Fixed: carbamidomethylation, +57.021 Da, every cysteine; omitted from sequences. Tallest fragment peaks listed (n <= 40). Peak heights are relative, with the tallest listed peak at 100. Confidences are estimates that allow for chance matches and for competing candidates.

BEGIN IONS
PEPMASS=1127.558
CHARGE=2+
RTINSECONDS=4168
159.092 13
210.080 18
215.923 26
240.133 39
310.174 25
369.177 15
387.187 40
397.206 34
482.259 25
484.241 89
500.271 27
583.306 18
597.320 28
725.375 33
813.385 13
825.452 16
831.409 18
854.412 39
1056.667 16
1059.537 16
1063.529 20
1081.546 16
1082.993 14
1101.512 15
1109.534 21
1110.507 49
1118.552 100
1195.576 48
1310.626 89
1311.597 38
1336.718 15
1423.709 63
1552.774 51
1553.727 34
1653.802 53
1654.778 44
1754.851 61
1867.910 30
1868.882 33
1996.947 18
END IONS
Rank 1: [Acetyl]-SKELTTEIDNNIEQISSYK
Reliability: 85%
Formula: C96H156N24O38 | Explained intensity: 74% | Backbone bonds with an ion: 15 of 18 | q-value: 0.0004 | Taxon: Homo sapiens | Observed mass: 2253.101 Da | Residues whose order the peaks leave open: S1-K2, N11-I12, Y18-K19
Annotation:
310.174: y2
397.206: y3
484.241: y4
597.320: y5
725.375: y6
854.412: y7
1081.546: y9
1195.576: y10
1310.626: y11
1423.709: y12
1552.774: y13
1653.802: y14
1754.851: y15
1867.910: y16
1996.947: y17
387.187: b3
500.271: b4
831.409: b7
1059.537: b9
1063.529: y9-H2O
240.133: b2-H2O
369.177: b3-H2O
482.259: b4-H2O
583.306: b5-H2O
813.385: b7-H2O
1118.552: p-H2O++

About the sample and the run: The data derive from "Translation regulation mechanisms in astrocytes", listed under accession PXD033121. The sample was taken from Mus musculus. Peptides were generated by digestion with trypsin. Spectra from Q Exactive HF, fragmentation method HCD.